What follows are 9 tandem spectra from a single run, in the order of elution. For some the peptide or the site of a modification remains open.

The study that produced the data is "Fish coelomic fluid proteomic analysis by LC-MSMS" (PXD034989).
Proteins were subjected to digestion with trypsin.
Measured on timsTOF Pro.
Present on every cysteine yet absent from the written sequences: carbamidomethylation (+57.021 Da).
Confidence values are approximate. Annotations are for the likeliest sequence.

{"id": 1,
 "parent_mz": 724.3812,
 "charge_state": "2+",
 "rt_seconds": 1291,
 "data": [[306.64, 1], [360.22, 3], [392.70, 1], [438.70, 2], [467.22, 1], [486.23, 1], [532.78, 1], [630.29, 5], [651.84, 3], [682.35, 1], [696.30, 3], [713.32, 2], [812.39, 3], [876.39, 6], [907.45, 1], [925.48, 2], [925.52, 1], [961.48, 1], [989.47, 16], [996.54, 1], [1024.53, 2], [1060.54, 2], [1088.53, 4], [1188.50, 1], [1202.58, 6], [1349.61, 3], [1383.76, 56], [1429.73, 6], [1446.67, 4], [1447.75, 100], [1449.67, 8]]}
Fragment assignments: 360.22 y3; 438.70 b7 2+; 486.23 b8-H2O 2+; 630.29 b5; 713.32 b6-CH4SO; 812.39 b7-CH4SO; 876.39 b7; 961.48 a8; 989.47 b8; 1060.54 a9; 1088.53 b9; 1202.58 b10; 1447.75 p
Potential peptides:
1) REETNM[+15.9949]VIVNVK, 90%
Bond coverage: 5 of 11
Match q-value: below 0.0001
Protein match: Alpha-2-macroglobulin (LOC106580937, A0ABM3DLD8)

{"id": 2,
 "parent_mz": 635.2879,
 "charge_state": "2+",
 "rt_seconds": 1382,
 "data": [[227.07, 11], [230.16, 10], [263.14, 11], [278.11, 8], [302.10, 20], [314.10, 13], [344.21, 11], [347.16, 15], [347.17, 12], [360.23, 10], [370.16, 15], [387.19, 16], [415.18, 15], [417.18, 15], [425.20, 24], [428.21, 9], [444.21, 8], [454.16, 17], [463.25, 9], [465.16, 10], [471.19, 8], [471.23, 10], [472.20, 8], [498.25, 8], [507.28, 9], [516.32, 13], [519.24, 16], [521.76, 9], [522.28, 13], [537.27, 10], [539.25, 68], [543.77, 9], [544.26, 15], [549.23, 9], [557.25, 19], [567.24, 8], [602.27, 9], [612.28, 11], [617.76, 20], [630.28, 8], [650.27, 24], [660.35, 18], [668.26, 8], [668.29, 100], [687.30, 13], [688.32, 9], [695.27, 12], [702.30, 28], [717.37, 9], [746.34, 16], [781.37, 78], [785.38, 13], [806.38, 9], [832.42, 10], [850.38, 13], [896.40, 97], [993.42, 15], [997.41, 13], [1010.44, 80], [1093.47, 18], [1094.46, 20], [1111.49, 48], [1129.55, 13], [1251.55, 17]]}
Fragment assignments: 278.11 internal NY; 425.20 y3; 444.21 internal TNDL; 471.19 b5-H2O; 472.20 internal NDLE; 539.25 y4; 668.29 y5; 781.37 y6; 896.40 y7; 993.42 y8-NH3; 1010.44 y8; 1093.47 y9-H2O; 1094.46 y9-NH3; 1111.49 y9
Potential peptides:
1) SATNDLENYDK, 90%
Bond coverage: 7 of 10
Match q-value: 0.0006

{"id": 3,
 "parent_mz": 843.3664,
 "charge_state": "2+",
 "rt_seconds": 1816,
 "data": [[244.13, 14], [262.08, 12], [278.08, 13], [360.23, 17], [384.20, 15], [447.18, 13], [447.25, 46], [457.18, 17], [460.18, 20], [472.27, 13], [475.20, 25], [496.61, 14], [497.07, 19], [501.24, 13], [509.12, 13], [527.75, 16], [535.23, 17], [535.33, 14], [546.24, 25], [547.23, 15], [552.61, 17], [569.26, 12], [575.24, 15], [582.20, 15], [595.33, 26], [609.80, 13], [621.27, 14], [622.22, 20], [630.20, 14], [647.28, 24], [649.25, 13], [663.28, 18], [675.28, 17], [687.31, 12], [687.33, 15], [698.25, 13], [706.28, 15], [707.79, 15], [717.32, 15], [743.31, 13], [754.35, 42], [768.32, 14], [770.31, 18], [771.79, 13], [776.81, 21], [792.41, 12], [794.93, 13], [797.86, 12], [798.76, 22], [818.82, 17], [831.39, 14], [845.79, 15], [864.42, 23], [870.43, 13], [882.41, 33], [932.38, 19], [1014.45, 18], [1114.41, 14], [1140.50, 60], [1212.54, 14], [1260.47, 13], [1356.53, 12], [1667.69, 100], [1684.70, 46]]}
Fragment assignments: 360.23 y4; 447.25 y5; 457.18 b4-H2O; 475.20 b4; 546.24 b5; 647.28 a6; 663.28 y12 2+; 675.28 b6; 743.31 y13 2+; 754.35 y7; 864.42 y8-H2O; 882.41 y8; 932.38 b8; 1140.50 y10
Potential peptides:
1) VTCNAEEQCFSGVGK, 99%
Bond coverage: 9 of 14
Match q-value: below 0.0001

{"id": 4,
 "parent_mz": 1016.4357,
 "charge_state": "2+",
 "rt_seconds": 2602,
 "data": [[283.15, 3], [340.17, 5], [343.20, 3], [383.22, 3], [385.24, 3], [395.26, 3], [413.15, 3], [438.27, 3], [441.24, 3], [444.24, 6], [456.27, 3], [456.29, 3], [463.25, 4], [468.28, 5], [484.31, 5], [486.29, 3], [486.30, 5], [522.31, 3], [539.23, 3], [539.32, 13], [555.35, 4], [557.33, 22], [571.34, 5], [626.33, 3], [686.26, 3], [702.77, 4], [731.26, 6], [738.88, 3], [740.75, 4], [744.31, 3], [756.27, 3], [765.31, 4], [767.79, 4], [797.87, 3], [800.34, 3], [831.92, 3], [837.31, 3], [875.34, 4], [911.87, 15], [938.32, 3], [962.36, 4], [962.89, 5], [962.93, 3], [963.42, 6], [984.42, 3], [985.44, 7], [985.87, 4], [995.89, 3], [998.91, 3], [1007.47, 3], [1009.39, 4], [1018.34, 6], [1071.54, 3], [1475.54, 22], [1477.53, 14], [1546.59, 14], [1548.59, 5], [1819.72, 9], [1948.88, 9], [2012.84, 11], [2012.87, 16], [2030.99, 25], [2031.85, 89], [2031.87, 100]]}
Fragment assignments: 385.24 b4; 468.28 b5-H2O; 486.29 b5; 539.23 y4; 539.32 b6-H2O; 557.33 b6; 1475.54 y12; 1546.59 y13; 1819.72 y16; 2031.85 p
Potential peptides:
1) IVATTAPCCSGDM[+15.9949]ITCMK, 85%
2) another sequence or form, 15%
Bond coverage: 5 of 17
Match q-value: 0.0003

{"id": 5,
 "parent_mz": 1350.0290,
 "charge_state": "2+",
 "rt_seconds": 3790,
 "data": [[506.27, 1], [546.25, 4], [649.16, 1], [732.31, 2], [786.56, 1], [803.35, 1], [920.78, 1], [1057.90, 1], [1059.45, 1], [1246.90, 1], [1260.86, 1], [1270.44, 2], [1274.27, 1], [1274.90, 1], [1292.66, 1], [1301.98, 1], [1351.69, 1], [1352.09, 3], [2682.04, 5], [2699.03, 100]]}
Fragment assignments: 546.25 y5; 732.31 y7; 803.35 y8; 2699.03 p
Potential peptides:
1) SGTIFDSCGCCSLCAYGAGEPCGGR, 60%
2) another sequence or form, 40%

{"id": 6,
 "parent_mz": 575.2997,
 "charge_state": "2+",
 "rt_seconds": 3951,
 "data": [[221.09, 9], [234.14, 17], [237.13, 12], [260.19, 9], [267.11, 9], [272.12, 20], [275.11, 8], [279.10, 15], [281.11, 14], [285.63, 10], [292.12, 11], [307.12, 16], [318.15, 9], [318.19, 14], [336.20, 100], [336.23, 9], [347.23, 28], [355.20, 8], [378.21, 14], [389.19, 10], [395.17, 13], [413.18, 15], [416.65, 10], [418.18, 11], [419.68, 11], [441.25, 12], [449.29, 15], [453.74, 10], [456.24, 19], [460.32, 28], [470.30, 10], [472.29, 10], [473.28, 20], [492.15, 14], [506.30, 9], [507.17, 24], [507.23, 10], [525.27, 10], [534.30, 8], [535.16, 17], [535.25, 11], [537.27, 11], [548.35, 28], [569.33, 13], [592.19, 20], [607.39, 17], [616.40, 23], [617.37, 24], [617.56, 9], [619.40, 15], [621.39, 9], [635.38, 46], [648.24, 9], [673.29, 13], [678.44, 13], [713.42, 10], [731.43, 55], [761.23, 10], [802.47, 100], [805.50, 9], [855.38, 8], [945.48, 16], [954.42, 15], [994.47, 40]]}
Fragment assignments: 237.13 b2; 281.11 y2; 318.19 b6 2+; 336.20 b3; 449.29 b4; 548.35 b5; 607.39 a6; 617.37 b6-H2O; 635.38 b6
Potential peptides:
1) VHVLVSAYDF, 99%
Bond coverage: 6 of 9
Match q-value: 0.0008

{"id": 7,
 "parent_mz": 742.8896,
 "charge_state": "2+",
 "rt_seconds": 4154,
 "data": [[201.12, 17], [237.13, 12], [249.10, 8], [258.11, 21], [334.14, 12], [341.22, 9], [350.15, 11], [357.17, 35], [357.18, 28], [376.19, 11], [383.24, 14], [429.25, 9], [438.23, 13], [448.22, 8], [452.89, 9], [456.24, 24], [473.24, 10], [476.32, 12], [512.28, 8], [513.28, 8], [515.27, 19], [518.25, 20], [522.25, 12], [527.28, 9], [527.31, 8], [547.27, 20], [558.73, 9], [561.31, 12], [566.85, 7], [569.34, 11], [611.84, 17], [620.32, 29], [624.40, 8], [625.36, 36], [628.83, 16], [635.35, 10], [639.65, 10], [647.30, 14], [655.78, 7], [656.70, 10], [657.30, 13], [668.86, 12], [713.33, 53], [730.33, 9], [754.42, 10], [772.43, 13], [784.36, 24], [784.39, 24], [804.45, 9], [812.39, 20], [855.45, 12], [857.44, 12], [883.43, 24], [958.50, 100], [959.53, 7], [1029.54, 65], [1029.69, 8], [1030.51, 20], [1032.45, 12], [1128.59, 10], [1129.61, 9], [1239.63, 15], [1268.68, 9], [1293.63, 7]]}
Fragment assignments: 258.11 internal AGE; 334.14 internal GEF; 341.22 internal LQV; 357.17 b3; 383.24 y3; 438.23 b4-H2O; 456.24 b4; 512.28 y4; 515.27 y9 2+; 527.28 b5; 620.32 y11-NH3 2+; 625.36 y5; 628.83 y11 2+; 754.42 y6-H2O; 772.43 y6; 958.50 y8; 1029.54 y9; 1128.59 y10; 1239.63 y11-NH3
Potential peptides:
1) DLQVAGEFLEHVK, 99%
Bond coverage: 8 of 12
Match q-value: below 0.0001

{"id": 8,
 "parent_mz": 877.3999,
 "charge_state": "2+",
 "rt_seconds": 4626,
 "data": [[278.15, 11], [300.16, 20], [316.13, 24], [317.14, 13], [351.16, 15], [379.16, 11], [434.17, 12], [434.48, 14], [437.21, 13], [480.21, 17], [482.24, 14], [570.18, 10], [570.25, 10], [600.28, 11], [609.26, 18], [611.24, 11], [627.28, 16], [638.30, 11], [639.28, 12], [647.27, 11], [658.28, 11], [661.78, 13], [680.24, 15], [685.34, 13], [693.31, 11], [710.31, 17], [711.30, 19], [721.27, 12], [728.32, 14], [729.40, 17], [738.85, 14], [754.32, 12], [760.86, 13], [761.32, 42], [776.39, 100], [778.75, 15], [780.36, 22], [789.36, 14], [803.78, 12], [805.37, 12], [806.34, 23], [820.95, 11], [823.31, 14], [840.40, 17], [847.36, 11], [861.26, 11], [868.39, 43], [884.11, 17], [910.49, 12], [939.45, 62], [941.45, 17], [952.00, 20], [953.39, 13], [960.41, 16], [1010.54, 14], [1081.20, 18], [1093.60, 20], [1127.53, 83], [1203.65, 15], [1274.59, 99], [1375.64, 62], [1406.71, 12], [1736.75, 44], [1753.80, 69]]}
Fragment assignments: 351.16 a4; 379.16 b4; 480.21 b5; 609.26 b6-H2O; 627.28 b6; 710.31 b7-H2O; 728.32 b7; 760.86 y12-H2O 2+; 776.39 y6; 789.36 y13-H2O 2+; 868.39 p-H2O 2+; 939.45 y7; 960.41 b9-H2O; 1127.53 y9; 1274.59 y10; 1375.64 y11; 1753.80 p
Potential peptides:
1) GTGYTFTSYGMNWIR, 90%
Bond coverage: 6 of 14
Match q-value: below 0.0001
Protein match: Immunoglobulin heavy variable 1-18 (A0A673XNR3)

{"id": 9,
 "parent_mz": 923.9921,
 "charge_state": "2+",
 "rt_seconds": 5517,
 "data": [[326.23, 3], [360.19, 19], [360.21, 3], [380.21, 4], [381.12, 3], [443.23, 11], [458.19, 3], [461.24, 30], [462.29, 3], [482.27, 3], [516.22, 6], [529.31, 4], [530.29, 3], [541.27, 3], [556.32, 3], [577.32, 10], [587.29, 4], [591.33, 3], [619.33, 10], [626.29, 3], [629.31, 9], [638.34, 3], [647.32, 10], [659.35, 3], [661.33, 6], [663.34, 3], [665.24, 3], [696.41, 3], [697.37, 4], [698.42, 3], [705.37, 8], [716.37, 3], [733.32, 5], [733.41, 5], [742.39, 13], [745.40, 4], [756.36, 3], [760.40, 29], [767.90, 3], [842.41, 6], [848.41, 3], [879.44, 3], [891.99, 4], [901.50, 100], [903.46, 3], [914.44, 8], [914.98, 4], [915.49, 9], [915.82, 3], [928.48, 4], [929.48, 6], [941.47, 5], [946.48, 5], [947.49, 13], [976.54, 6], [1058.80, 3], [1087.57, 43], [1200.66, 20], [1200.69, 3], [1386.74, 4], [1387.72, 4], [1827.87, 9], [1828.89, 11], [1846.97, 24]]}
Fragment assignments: 360.19 b3; 443.23 b4-H2O; 461.24 b4; 462.29 y4; 577.32 y5; 587.29 internal TWLW; 619.33 a5; 629.31 b5-H2O; 647.32 b5; 705.37 y6; 742.39 b6-H2O; 760.40 b6; 891.99 p-CH4SO 2+; 901.50 y8; 914.98 p-H2O 2+; 915.49 p-NH3 2+; 928.48 b7-H2O; 946.48 b7; 1087.57 y9; 1200.66 y10; 1386.74 y11; 1846.97 p
Potential peptides:
1) VM[+15.9949]LTWLWPVQDTITK, 99%
Bond coverage: 8 of 14
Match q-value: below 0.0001
Protein match: Receptor-type tyrosine-protein phosphatase F (LOC106569653, A0ABM3CV27)